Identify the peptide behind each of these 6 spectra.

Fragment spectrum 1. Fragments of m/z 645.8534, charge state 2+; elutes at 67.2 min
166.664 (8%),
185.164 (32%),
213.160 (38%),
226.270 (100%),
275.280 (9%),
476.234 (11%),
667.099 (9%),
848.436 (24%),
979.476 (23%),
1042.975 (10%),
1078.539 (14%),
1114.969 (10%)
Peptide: LVVMSATLEAEK (high)
Identified fragments:
- a_2, 185.164
- b_2, 213.160
- y_4, 476.234
- y_8, 848.436
- y_9, 979.476
- y_10, 1078.539

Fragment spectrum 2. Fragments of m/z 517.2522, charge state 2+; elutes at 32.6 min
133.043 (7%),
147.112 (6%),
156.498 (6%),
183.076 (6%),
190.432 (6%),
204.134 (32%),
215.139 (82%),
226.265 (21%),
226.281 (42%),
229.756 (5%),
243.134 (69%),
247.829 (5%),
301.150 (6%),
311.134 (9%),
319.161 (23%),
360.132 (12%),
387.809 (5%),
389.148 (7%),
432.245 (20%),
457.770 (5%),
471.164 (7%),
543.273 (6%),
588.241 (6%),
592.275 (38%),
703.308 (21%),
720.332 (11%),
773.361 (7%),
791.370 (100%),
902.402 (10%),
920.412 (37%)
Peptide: LEAQC[Carbamidomethyl]IDGK (very high)
Identified fragments:
- imm C(cam), 133.043
- y_1, 147.112
- y_2, 204.134
- a_2, 215.139
- b_2, 243.134
- y_3-H2O, 301.150
- y_3, 319.161
- int. AQC[Carbamidomethyl], 360.132
- int. C[Carbamidomethyl]ID, 389.148
- y_4, 432.245
- y_5, 592.275
- y_6-NH3, 703.308
- y_6, 720.332
- y_7-H2O, 773.361
- y_7, 791.370
- y_8-H2O, 902.402
- y_8, 920.412

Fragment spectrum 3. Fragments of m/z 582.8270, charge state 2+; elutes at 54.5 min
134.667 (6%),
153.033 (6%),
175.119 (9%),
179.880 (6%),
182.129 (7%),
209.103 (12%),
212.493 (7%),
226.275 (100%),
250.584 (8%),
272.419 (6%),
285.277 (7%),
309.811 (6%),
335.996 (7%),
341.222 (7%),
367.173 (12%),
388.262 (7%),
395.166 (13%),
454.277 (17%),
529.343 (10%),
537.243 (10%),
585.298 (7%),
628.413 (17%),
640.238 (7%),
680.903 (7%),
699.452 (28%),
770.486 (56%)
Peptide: DAAHAAVVAALR (very high)
Identified fragments:
- y_1, 175.119
- int. AH, 209.103
- a_4, 367.173
- b_4, 395.166
- y_9^2+, 454.277
- y_5, 529.343
- b_6, 537.243
- y_6, 628.413
- y_7, 699.452
- y_8, 770.486

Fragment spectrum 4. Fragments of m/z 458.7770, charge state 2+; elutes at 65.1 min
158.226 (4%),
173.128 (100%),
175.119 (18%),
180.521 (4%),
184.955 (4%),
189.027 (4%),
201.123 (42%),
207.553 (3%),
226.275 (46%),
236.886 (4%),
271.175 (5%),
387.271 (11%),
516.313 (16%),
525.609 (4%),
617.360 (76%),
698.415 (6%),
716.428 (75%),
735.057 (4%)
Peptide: SLVTEVIR (very high)
Identified fragments:
- a_2, 173.128
- y_1, 175.119
- b_2, 201.123
- y_2-NH3, 271.175
- y_3, 387.271
- y_4, 516.313
- y_5, 617.360
- y_6-H2O, 698.415
- y_6, 716.428

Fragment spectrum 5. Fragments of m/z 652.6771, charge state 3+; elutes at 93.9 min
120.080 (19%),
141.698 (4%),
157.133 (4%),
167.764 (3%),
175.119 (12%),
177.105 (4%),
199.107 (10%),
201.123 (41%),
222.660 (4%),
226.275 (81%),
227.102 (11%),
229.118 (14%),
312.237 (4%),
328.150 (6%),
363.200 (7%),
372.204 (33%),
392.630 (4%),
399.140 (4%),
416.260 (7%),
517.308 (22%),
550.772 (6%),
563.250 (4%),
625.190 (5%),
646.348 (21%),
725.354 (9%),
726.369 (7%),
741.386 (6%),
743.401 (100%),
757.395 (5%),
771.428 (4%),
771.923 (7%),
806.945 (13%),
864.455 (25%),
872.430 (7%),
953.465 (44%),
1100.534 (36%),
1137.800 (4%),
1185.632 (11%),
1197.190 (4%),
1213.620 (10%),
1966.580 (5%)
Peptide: DLDAGRLPDFLPETAAVR (very high)
Identified fragments:
- imm F, 120.080
- y_1, 175.119
- int. PE-CO, 199.107
- a_2, 201.123
- int. PE, 227.102
- b_2, 229.118
- int. PET, 328.150
- y_7-H2O^2+, 363.200
- y_7^2+, 372.204
- y_4, 416.260
- y_5, 517.308
- b_10^2+, 550.772
- y_6, 646.348
- y_7-NH3, 726.369
- b_7, 741.386
- y_7, 743.401
- y_14^2+, 771.428
- y_14^2+ M+1, 771.923
- y_15^2+, 806.945
- y_16^2+, 864.455
- b_9, 953.465
- b_10, 1100.534
- b_11, 1213.620

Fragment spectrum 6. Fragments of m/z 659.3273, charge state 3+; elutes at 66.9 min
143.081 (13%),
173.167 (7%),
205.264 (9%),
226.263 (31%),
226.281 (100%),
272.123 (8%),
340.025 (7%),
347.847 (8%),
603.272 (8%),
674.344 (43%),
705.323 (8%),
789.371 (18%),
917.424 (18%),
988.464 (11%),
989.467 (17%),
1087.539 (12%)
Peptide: AAEAYAQAIVAQDPNSATGK (high)
Identified fragments:
- b_2, 143.081
- b_3, 272.123
- y_7, 674.344
- b_7, 705.323
- y_8, 789.371
- y_9, 917.424
- y_10, 988.464
- y_11, 1087.539

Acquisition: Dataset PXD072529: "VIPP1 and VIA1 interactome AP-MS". The study's record names Synechocystis sp. PCC 6803 and Chlamydomonas reinhardtii. The sample: extract: co-immunoprecipitation eluate, in-gel trypsin digest. Proteolytic enzyme: trypsin. MS2 fragmentation method: HCD.